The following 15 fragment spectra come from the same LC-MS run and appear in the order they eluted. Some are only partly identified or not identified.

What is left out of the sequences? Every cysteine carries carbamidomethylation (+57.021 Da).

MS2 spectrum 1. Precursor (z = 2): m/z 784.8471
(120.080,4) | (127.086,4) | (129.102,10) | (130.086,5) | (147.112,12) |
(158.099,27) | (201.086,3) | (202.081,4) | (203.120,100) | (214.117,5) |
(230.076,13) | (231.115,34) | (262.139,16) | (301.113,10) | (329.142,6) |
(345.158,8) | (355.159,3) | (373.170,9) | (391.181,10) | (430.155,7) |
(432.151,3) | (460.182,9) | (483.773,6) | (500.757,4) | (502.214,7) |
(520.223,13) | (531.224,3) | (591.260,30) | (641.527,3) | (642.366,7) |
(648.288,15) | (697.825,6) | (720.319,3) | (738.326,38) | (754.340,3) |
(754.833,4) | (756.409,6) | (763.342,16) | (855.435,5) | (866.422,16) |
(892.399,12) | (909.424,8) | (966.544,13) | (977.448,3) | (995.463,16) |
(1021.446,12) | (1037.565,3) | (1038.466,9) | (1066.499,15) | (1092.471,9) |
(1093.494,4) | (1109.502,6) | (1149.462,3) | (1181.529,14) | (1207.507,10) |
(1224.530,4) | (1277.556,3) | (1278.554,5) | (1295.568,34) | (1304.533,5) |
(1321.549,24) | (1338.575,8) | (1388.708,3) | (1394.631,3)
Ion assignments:
147.11  y1 +K
262.14  y2 +D
391.18  y3 +E
520.22  y4 +E
591.26  y5 +A
738.33  y6 +F
909.42  y7 +K(carb)
1038.47  y8 +E
1109.50  y9 +A
1224.53  y10 +D
1338.58  y11 +N
231.12  b2 +MV
345.16  b3 +N
460.18  b4 +D
531.22  b5 +A
129.10  y1-H2O
130.09  y1-NH3
373.17  y3-H2O
502.21  y4-H2O
720.32  y6-H2O
892.40  y7-NH3
1021.45  y8-NH3
1092.47  y9-NH3
1207.51  y10-NH3
1321.55  y11-NH3
203.12  a2
201.09  internal AE
202.08  internal ND-CO
214.12  internal VN
230.08  internal ND
301.11  internal NDA
329.14  internal VND
430.16  internal NDAE
120.08  Imm-F
Peptide: MVNDAEK(carb)FAEEDK
Certainty: 90%
PTMs: carbamylation on K7; Chemical formula: C65H101N17O26S; Monoisotopic mass: 1567.6824 Da; Precursor error: -1.8 ppm; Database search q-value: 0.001; Protein: Endoplasmic reticulum chaperone BIP (HSPA5, A0A8C0MIT4); Position in protein: 541-553

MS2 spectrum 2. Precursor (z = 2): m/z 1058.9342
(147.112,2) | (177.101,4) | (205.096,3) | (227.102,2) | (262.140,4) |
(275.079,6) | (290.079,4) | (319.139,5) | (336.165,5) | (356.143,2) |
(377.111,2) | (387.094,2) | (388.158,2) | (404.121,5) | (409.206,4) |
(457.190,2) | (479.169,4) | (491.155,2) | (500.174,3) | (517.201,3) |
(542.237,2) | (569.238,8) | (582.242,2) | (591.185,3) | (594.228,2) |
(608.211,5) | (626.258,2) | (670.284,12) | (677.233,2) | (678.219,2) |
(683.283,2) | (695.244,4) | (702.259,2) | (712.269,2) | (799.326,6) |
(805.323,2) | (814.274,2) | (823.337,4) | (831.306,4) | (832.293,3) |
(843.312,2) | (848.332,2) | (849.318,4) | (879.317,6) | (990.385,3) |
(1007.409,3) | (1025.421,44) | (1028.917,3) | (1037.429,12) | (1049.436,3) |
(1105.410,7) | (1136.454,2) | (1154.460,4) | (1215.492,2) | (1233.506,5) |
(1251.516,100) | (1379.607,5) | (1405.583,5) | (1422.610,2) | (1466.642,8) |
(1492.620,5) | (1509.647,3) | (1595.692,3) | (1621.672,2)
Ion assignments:
147.11  y1 +K
262.14  y2 +D
409.21  y3 +F
569.24  y4 +C
670.28  y5 +T
799.33  y6 +E
1025.42  y8 +PE
1154.46  y9 +E
1251.52  y10 +P
626.26  y10 2+
1422.61  y11 +K(carb)
1509.65  y12 +S
205.10  b2 +GF
319.14  b3 +N
479.17  b4 +C
608.21  b5 +E
695.24  b6 +S
1007.41  y8-H2O
1136.45  y9-H2O
1233.51  y10-H2O
1405.58  y11-NH3
1492.62  y12-NH3
1621.67  y13-NH3
591.19  b5-NH3
677.23  b6-H2O
678.22  b6-NH3
848.33  b7-H2O
849.32  b7-NH3
177.10  a2
227.10  internal PE
275.08  internal NC
290.08  internal CE
356.14  internal EPE
377.11  internal CES
404.12  internal NCE
457.19  internal PEET
491.16  internal NCES
582.24  internal PEPEE
683.28  internal PEPEET
Peptide: GFNCESK(carb)PEPEETCFDK
Certainty: 90%
PTMs: carbamylation on K7; Chemical formula: C88H129N23O34S2; Monoisotopic mass: 2115.8514 Da; Precursor error: +1.2 ppm; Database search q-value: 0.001

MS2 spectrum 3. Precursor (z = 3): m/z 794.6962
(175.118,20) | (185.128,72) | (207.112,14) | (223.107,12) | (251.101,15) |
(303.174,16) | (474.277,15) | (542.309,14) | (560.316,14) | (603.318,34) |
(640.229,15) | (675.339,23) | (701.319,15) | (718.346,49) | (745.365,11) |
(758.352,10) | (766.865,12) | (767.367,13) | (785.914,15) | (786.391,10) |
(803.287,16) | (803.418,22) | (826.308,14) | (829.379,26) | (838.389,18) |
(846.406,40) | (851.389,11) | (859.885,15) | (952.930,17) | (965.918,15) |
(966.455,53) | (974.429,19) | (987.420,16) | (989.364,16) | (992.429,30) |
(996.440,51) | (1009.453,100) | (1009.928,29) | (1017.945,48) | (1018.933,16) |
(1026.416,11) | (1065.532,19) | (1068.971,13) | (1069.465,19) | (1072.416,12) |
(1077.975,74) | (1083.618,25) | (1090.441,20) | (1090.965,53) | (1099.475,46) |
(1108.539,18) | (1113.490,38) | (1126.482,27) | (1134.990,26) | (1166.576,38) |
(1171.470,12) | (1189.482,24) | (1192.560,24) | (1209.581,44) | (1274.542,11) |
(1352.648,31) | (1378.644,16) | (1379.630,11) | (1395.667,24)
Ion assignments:
175.12  y1 +R
303.17  y2 +Q
474.28  y3 +K(carb)
603.32  y4 +E
718.35  y5 +D
846.41  y6 +Q
1009.45  y7 +Y
1108.54  y8 +V
1209.58  y9 +T
1395.67  y10 +W
766.87  y11 2+ +H
859.89  y13 2+ +GE
974.43  y15 2+ +ND
1017.95  y16 2+ +S
1099.48  y17 2+ +Y
1134.99  y18 2+ +A
185.13  b2 +LA
987.42  b9
1274.54  b11 +WT
701.32  y5-NH3
829.38  y6-NH3
992.43  y7-NH3
1192.56  y9-NH3
1378.64  y10-NH3
758.35  y11-NH3 2+
851.39  y13-NH3 2+
965.92  y15-NH3 2+
1090.97  y17-NH3 2+
1126.48  y18-NH3 2+
223.11  internal YS-CO
251.10  internal YS
767.37  y11 2+ iso1
Peptide: LAYSNDGEHWTVYQDEK(carb)QR
Certainty: 90%
PTMs: carbamylation on K17; Chemical formula: C103H148N30O36; Monoisotopic mass: 2381.0673 Da; Precursor error: -0.2 ppm; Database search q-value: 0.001; Protein: EGF-like repeat and discoidin I-like domain-containing protein 3 (EDIL3, A0A8C0Q139); Position in protein: 410-428

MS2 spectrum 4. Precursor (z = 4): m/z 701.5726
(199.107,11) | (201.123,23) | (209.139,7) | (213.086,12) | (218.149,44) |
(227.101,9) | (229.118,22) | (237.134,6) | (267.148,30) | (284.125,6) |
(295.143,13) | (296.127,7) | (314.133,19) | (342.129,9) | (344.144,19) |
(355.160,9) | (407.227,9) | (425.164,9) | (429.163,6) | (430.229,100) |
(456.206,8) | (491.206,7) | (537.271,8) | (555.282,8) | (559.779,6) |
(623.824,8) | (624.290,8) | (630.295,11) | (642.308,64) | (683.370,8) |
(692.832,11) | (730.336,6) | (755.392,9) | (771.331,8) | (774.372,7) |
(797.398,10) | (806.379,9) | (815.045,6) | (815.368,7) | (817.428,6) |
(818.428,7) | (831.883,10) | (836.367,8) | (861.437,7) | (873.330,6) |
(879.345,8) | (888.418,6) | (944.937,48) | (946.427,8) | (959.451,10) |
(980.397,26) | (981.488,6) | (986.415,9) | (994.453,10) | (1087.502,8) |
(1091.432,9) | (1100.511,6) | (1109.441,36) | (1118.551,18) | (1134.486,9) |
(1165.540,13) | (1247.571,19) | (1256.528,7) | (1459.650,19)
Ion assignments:
218.15  y2 +AK
430.23  y4 +PD
642.31  y6 +PD
755.39  y7 +I
1118.55  y10 +PEH
559.78  y10 2+
623.82  y11 2+ +K
774.37  y13 2+ +WD
831.88  y14 2+ +D
944.94  y16 2+ +PE
630.30  y16 3+
229.12  b2 +ID
344.14  b3 +D
1256.53  b11
994.45  b9-H2O
201.12  a2
199.11  internal PT
213.09  internal DP
227.10  internal PE
284.13  internal PDA
314.13  internal DPT
342.13  internal PED
425.16  internal PDPD
429.16  internal DDPT
771.33  internal PEDWDK
Peptide: IDDPTDSK(carb)PEDWDKPEHIPDPDAK
Certainty: 35%
Alternative assignments: other - 65%

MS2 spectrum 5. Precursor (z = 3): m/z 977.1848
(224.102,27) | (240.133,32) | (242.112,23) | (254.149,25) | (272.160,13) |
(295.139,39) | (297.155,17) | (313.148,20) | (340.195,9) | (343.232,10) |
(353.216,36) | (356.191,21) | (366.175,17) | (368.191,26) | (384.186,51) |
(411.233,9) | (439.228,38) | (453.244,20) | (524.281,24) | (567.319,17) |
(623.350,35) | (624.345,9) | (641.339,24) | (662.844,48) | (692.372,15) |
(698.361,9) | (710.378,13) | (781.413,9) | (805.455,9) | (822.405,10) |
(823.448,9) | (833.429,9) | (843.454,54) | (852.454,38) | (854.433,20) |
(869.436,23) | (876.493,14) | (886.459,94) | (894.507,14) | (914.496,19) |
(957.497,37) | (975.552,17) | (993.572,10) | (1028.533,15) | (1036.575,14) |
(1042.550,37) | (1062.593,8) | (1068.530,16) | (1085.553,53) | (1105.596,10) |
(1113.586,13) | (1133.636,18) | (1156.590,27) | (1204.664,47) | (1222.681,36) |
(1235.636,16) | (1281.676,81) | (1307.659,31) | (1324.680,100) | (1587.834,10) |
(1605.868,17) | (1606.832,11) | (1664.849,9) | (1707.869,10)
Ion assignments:
886.46  y8
957.50  y9 +A
1028.53  y10 +A
1085.55  y11 +G
1156.59  y12 +A
1324.68  y14 +PA
662.84  y14 2+
698.36  y15 2+ +A
1707.87  y19
854.43  y19 2+
272.16  b3 +LAS
894.51  b11
993.57  b12 +V
1222.68  b15 +SAA
869.44  y8-NH3
1068.53  y11-NH3
1307.66  y14-NH3
254.15  b3-H2O
353.22  b4-H2O
805.46  b10-H2O
876.49  b11-H2O
975.55  b12-H2O
1062.59  b13-H2O
1133.64  b14-H2O
1204.66  b15-H2O
1587.83  b20-H2O
224.10  internal PGS-H2O
240.13  internal AAP
242.11  internal PGS
297.16  internal AAPG
313.15  internal APGS
368.19  internal PAAGA
384.19  internal PGSAA
439.23  internal PAAGAA
453.24  internal PAGGAV
Peptide: LASVPAGGAVAVSAAPGSAAPAAGAAPAAAEEK(carb)K
Certainty: 40%
Alternative assignments: other - 60%

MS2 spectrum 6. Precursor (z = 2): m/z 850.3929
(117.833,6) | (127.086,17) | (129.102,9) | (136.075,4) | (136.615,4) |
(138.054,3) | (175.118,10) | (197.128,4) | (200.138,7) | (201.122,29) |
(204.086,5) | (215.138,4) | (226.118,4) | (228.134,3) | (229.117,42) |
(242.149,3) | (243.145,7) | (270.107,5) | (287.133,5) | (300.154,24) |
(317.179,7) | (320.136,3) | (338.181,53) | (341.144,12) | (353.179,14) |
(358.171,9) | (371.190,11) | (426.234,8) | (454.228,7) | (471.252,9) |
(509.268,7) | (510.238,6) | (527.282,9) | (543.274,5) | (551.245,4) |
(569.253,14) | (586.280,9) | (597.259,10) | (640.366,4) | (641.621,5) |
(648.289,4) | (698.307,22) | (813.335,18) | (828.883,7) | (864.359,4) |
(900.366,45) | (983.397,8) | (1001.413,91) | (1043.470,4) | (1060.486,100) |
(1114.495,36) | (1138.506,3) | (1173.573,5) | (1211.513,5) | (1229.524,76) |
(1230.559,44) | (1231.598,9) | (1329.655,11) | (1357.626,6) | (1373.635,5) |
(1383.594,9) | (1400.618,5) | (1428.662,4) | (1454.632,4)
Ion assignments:
175.12  y1 +R
338.18  y2 +Y
597.26  y5 +SGD
698.31  y6 +T
813.34  y7 +D
900.37  y8 +S
1001.41  y9 +T
1114.50  y10 +I
1229.52  y11 +D
1400.62  y12 +K(carb)
229.12  b2 +DL
300.15  b3 +A
471.25  b4 +K(carb)
586.28  b5 +D
983.40  y9-H2O
1211.51  y11-H2O
1383.59  y12-NH3
1454.63  y13-NH3
454.23  b4-NH3
569.25  b5-NH3
201.12  a2
197.13  internal IT-H2O
215.14  internal IT
243.15  internal AK(carb)
287.13  internal K(carb)D
358.17  internal AK(carb)D
136.08  Imm-Y
Peptide: DLAK(carb)DITSDTSGDYR
Certainty: 90%
PTMs: carbamylation on K4; Chemical formula: C69H110N20O30; Monoisotopic mass: 1698.7697 Da; Precursor error: +0.9 ppm; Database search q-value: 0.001

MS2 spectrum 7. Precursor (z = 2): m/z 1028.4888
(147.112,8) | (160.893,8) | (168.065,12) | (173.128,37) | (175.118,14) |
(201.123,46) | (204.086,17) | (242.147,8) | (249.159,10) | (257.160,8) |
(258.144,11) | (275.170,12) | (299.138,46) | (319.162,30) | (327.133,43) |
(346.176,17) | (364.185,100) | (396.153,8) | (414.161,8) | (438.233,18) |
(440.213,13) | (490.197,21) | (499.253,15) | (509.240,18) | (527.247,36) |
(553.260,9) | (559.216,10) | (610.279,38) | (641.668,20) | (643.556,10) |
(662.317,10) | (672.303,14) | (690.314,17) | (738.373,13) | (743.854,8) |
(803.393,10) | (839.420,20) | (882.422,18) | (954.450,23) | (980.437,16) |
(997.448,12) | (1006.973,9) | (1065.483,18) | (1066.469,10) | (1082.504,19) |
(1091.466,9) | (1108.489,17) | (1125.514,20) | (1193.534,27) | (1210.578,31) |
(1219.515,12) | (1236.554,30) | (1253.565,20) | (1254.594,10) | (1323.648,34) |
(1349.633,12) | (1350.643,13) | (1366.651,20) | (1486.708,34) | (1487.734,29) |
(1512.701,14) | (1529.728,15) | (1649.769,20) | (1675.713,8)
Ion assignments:
147.11  y1 +K
275.17  y2 +Q
438.23  y3 +Y
553.26  y4 +D
610.28  y5 +G
882.42  y7 +TK(carb)
997.45  y8 +D
1125.51  y9 +Q
1253.57  y10 +Q
1366.65  y11 +I
1529.73  y12 +Y
201.12  b2 +SL
364.19  b3 +Y
527.25  b4 +Y
690.31  b5 +Y
803.39  b6 +I
257.16  y2-H2O
258.14  y2-NH3
1108.49  y9-NH3
1236.55  y10-NH3
1349.63  y11-NH3
1512.70  y12-NH3
346.18  b3-H2O
509.24  b4-H2O
672.30  b5-H2O
173.13  a2
499.25  a4
662.32  a5
242.15  internal IQ
299.14  internal YY-CO
327.13  internal YY
440.21  internal LYY
490.20  internal YYY
1350.64  y11-NH3 iso1
Peptide: SLYYYIQQDTK(carb)GDYQK
Certainty: 75%
Alternative assignments: other - 25%

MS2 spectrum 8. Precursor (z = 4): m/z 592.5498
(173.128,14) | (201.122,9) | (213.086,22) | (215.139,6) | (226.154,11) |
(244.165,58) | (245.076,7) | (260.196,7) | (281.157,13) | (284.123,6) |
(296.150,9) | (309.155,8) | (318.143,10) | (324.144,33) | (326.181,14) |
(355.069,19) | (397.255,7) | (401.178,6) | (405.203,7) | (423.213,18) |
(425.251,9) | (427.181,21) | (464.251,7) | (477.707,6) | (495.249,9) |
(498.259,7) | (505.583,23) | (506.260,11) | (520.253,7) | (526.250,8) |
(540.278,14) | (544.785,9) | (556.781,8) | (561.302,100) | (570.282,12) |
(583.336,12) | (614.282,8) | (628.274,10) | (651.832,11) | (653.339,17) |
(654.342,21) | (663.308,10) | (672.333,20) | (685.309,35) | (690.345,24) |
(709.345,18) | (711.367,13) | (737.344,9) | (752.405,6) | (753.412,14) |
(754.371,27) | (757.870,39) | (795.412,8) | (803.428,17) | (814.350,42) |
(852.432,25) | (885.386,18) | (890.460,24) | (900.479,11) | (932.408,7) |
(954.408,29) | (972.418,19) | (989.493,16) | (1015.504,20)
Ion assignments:
260.20  y2 +LK
397.26  y3 +H
583.34  y4 +W
795.41  y6 +PD
852.43  y7 +G
989.49  y8 +H
495.25  y8 2+
544.79  y9 2+ +V
651.83  y11 2+ +VD
709.35  y12 2+ +D
757.87  y13 2+ +P
505.58  y13 3+
326.18  b3 +(carb)-GPK
425.25  b4 +V
540.28  b5 +D
754.37  b7 +VD
309.16  b3-NH3
737.34  b7-NH3
427.18  internal DVPD
526.25  internal PDVDV
654.34  internal PKVDVD
663.31  internal PDVDVH
Peptide: (carb)-GPKVDVDVPDVDVHGPDWHLK
Certainty: 45%
Alternative assignments: GPK(carb)VDVDVPDVDVHGPDWHLK - 45%
The peaks do not settle the modification site.

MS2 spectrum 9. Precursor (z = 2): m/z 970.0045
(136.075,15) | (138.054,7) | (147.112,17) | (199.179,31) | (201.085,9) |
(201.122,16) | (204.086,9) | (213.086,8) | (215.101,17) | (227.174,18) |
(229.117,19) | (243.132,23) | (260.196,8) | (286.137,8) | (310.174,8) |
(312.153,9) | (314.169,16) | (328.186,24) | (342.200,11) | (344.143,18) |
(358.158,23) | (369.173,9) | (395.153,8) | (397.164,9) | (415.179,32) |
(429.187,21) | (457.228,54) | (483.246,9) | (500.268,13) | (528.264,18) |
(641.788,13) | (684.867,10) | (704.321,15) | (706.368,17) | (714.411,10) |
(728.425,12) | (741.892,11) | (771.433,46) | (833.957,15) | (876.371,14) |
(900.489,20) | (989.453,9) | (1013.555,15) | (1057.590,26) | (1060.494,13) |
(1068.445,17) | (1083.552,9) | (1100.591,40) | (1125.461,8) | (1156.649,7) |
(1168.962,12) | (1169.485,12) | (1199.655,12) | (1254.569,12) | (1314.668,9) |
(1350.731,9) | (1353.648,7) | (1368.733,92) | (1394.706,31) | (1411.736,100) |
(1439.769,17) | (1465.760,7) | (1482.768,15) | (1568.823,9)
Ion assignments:
147.11  y1 +K
260.20  y2 +L
714.41  y6
771.43  y7 +G
900.49  y8 +E
1013.56  y9 +L
1100.59  y10 +S
1199.66  y11 +V
1314.67  y12 +D
1411.74  y13 +P
706.37  y13 2+
1482.77  y14 +A
741.89  y14 2+
215.10  b2 +VD
328.19  b3 +I
457.23  b4 +E
528.26  b5 +A
1083.55  y10-NH3
1394.71  y13-NH3
1465.76  y14-NH3
310.17  b3-H2O
500.27  a5
201.09  internal EA
201.12  internal SL
213.09  internal PD
229.12  internal DI
243.13  internal IE
312.15  internal PDV
314.17  internal IEA
358.16  internal DIE
Peptide: VDIEAPDVSLEGPEGK(carb)LK
Certainty: 85%
Alternative assignments: other - 15%
PTMs: carbamylation on K16; Chemical formula: C84H139N21O31; Monoisotopic mass: 1937.9946 Da; Precursor error: -0.1 ppm; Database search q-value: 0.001

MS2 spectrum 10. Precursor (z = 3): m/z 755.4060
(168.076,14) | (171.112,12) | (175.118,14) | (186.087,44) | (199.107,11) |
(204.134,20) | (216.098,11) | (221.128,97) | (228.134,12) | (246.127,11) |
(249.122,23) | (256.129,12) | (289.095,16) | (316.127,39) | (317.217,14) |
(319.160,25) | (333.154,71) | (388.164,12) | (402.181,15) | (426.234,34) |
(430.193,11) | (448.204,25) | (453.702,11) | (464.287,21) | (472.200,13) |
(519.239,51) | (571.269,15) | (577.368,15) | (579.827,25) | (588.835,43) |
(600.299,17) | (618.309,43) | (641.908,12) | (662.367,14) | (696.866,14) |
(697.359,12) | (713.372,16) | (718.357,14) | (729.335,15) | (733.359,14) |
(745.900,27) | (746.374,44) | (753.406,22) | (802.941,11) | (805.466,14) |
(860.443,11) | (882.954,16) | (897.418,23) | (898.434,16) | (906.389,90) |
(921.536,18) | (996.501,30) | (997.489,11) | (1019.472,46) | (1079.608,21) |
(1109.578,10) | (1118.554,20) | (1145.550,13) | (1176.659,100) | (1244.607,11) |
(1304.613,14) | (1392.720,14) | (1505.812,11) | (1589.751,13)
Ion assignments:
805.47  y7
1392.72  y14
696.87  y14 2+
1505.81  y15 +I
753.41  y15 2+
802.94  y16 2+ +V
882.95  y17 2+ +C
996.50  y19 2+ +NL
171.11  b2 +GI
1244.61  b13
Peptide: GITNLCVIGGDGSLTGANIFRK picked at isotope +1
Certainty: 90%
PTMs: only the fixed ones; Chemical formula: C97H163N29O31S; Monoisotopic mass: 2262.1791 Da; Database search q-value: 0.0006

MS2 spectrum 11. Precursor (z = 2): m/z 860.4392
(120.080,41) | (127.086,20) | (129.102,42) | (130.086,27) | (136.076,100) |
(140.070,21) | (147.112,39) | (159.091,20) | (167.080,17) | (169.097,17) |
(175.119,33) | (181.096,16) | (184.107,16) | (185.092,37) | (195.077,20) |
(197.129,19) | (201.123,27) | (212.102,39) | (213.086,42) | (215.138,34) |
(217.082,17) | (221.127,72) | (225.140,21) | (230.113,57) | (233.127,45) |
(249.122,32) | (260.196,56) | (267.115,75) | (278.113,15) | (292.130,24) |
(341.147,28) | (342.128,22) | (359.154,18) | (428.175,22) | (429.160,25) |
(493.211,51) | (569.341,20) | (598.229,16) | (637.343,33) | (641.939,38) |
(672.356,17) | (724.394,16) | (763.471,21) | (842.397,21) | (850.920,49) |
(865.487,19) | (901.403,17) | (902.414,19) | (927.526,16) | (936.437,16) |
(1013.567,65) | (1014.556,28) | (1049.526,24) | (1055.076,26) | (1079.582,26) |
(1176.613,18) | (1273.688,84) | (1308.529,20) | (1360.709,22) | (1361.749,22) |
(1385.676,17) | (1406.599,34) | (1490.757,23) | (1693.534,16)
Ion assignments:
147.11  y1 +K
260.20  y2 +L
763.47  y6
1013.57  y8 +SY
1176.61  y9 +Y
1273.69  y10 +P
637.34  y10 2+
1360.71  y11 +S
230.11  b2 +QT
359.15  b3 +E
129.10  y1-H2O
130.09  y1-NH3
672.36  y11-NH3 2+
212.10  b2-H2O
213.09  b2-NH3
341.15  b3-H2O
342.13  b3-NH3
428.18  b4-H2O
429.16  b4-NH3
850.92  precursor-H2O 2+
167.08  internal SP-H2O
185.09  internal SP
217.08  internal ES
278.11  internal YN
136.08  Imm-Y
Peptide: QTESPYSYYNLILK picked at isotope +1
Certainty: 99%
PTMs: none; Chemical formula: C80H119N17O25; Monoisotopic mass: 1717.8563 Da; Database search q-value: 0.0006; Protein: UDP-glucose ceramide glucosyltransferase-like 1 (UGGT2, A0A8C0YZV4); Position in protein: 77-90

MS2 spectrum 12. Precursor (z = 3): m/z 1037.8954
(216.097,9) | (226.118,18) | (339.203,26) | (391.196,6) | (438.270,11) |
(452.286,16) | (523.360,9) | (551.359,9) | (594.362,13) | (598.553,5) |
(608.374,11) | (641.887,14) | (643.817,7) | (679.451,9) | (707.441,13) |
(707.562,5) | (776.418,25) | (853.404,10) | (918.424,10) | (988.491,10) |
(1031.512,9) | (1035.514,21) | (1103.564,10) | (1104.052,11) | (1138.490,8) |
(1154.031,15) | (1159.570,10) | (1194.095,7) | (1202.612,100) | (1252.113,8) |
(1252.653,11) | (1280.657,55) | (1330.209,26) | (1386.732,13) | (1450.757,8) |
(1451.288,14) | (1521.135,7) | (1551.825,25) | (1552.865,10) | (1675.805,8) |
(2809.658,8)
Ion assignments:
1551.83  y15
776.42  y15 2+
1103.56  y22 2+
1202.61  y24 2+ +PT
1280.66  y26 2+ +GV
1330.21  y27 2+ +V
1386.73  y28 2+ +L
1450.76  y29 2+ +Q
339.20  b3 +LPQ
452.29  b4 +L
551.36  b5 +V
608.37  b6 +G
707.44  b7 +V
1194.10  y24-NH3 2+
523.36  a5
679.45  a7
226.12  internal PQ
438.27  internal PQLV
594.36  internal PQLVGV
Peptide: LPQLVGVPTPLQGGSN(deam)GAAAIEQPSGELRPR picked at isotope +1
Certainty: 90%
PTMs: deamidation on N16; Chemical formula: C135H224N40O44; Monoisotopic mass: 3109.6520 Da; Protein: Beta-1,4-galactosyltransferase (B4GALT1, A0A8C0MFY9); Position in protein: 50-80

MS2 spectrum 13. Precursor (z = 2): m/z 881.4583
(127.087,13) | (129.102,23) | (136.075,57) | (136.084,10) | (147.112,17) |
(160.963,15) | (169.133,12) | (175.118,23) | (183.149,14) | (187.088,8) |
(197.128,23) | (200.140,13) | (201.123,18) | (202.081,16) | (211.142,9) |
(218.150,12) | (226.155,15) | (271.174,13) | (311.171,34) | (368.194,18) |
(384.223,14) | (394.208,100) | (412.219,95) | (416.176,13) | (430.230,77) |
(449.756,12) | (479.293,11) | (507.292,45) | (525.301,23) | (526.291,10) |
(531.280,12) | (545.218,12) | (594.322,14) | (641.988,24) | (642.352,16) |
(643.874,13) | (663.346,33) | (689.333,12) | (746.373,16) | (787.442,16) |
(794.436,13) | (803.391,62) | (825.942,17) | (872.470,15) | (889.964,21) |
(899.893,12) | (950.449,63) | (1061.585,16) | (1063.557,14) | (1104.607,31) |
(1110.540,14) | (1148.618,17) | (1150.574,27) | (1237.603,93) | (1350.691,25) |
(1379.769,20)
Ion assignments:
147.11  y1 +K
218.15  y2 +A
430.23  y4 +PD
531.28  y5 +T
746.37  y8 +GGT
803.39  y9 +G
950.45  y10 +F
1150.57  y12 +SL
1237.60  y13 +S
1350.69  y14 +I
197.13  b2 +(+26)-LG
311.17  b3 +N
412.22  b4 +T
525.30  b5 +I
129.10  y1-H2O
200.14  y2-H2O
201.12  y2-NH3
394.21  b4-H2O
507.29  b5-H2O
594.32  b6-H2O
794.44  b8-H2O
169.13  a2
384.22  a4
Peptide: (+26)-LGNTISSLFGGGTTPDAK
Certainty: 90%
PTMs: an acetaldehyde adduct on the N-terminus; Monoisotopic mass: 1760.8945 Da; Precursor error: +4.3 ppm; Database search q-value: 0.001

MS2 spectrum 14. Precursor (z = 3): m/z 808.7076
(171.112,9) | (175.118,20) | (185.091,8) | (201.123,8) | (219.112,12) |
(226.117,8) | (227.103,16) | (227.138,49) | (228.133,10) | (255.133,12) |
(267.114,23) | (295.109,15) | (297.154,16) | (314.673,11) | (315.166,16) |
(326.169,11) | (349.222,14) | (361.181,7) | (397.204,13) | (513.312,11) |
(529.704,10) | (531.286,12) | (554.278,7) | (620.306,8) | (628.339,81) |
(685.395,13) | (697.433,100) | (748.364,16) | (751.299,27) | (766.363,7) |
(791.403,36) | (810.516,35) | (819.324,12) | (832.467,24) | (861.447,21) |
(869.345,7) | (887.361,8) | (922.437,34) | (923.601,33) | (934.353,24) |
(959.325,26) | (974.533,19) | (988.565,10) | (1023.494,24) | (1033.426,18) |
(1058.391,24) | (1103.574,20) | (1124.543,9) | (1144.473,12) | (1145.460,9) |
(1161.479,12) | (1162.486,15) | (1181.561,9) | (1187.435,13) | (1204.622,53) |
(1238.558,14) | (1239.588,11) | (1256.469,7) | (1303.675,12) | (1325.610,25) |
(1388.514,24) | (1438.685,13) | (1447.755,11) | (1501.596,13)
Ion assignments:
397.20  y3 +SYK
819.32  y6 +CFD
934.35  y7 +D
1033.43  y8 +V
1161.48  y9 +Q
295.11  b2 +YM
267.11  a2
1162.49  y9 iso1
Peptide: YMAPEVLDETIQVDCFDSYK picked at isotope +1
Certainty: 85%
Alternative assignments: other - 15%
PTMs: only the fixed ones; Chemical formula: C107H159N23O37S2; Monoisotopic mass: 2422.0709 Da; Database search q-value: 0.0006; Protein: Activin receptor type-1 (ACVR1, A0A8C0SPE5); Position in protein: 566-585

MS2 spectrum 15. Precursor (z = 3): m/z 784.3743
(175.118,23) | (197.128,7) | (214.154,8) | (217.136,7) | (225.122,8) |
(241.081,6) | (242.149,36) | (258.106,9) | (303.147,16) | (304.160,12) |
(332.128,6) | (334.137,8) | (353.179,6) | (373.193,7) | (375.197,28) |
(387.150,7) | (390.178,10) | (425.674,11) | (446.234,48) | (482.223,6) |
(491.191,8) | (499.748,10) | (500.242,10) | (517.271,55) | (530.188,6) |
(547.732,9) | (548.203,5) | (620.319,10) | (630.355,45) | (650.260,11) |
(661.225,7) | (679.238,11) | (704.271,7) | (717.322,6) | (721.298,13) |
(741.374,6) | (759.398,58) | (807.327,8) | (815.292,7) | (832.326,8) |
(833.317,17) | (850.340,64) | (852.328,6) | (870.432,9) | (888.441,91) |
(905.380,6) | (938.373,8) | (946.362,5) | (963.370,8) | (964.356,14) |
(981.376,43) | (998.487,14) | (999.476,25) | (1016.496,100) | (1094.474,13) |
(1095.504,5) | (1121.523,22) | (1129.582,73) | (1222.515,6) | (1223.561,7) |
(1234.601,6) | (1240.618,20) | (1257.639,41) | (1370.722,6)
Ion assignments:
175.12  y1 +R
304.16  y2 +E
375.20  y3 +A
446.23  y4 +A
517.27  y5 +A
630.36  y6 +L
759.40  y7 +E
888.44  y8 +E
1016.50  y9 +Q
1129.58  y10 +L
1257.64  y11 +Q
1370.72  y12 +I
303.15  b2 +MK(carb)
390.18  b3 +S
650.26  b5 +ME
721.30  b6 +A
850.34  b7 +E
425.67  b7 2+
981.38  b8 +M
491.19  b8 2+
547.73  b9 2+ +I
1222.52  b10 +Q
500.24  y5-NH3
870.43  y8-H2O
998.49  y9-H2O
999.48  y9-NH3
499.75  y9-H2O 2+
1240.62  y11-NH3
620.32  y11-H2O 2+
704.27  b6-NH3
832.33  b7-H2O
833.32  b7-NH3
963.37  b8-H2O
964.36  b8-NH3
214.15  internal IQ-CO
242.15  internal IQ
258.11  internal QE
332.13  internal MEA
387.15  internal QEE
Peptide: MK(carb)SMEAEMIQLQEELAAAER
Certainty: 60%
Alternative assignments: (carb)-MKSMEAEMIQLQEELAAAER - 25%
The peaks do not settle the modification site.
Protein: Myosin-9 (MYH9, Q258K2); Position in protein: 1675-1694

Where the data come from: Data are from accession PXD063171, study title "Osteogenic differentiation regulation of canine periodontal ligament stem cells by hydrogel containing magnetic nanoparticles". The sample was sourced from Canis lupus lupus. Conditions of this sample: material: periodontal ligament stem cells. Protein cleavage by trypsin. Instrument: Q Exactive.